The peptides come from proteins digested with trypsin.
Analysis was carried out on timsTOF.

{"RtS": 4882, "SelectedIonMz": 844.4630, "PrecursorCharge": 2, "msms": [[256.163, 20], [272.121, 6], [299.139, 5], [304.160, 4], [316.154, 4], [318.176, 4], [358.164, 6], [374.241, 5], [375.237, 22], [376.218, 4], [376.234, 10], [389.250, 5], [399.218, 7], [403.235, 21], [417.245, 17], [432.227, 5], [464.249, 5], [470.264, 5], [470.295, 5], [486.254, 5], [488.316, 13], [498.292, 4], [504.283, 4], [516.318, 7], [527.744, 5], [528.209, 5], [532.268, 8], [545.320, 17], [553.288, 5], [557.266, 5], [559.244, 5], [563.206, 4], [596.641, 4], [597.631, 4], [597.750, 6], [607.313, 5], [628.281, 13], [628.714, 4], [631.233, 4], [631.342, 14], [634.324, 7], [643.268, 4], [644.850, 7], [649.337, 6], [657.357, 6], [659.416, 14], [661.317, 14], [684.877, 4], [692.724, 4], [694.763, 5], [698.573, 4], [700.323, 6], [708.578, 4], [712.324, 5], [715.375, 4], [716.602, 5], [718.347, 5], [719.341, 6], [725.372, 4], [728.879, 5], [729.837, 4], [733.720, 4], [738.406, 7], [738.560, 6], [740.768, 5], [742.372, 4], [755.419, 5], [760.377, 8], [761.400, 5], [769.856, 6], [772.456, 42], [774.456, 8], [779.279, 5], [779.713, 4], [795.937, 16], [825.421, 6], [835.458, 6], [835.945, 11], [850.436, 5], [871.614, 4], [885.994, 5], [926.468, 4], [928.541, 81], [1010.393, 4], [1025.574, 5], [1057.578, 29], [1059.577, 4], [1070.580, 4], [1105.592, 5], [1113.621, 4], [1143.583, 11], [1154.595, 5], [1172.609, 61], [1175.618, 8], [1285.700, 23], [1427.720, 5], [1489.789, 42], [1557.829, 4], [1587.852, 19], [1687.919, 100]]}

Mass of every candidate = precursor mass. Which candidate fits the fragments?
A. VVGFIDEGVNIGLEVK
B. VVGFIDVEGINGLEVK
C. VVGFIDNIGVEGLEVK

The peptide is VVGFIDEGVNIGLEVK (A).

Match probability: 99%
Annotated peaks: precursor (1687.919), y9 (928.541), y11 (1172.609), y14 (1489.789), y7 (772.456), y10 (1057.578), y12 (1285.700), a4 (375.237), b4 (403.235), b3 (256.163), y5 (545.320), internal VGFI (417.245), b6 (631.342), y4 (488.316), precursor-NH3 2+ (835.945), b11 (1143.583), b7 (760.377), b5 (516.318), precursor-H2O 2+ (835.458), y11-H2O (1154.595), y4-H2O (470.295), y7-NH3 (755.419), b7-H2O (742.372)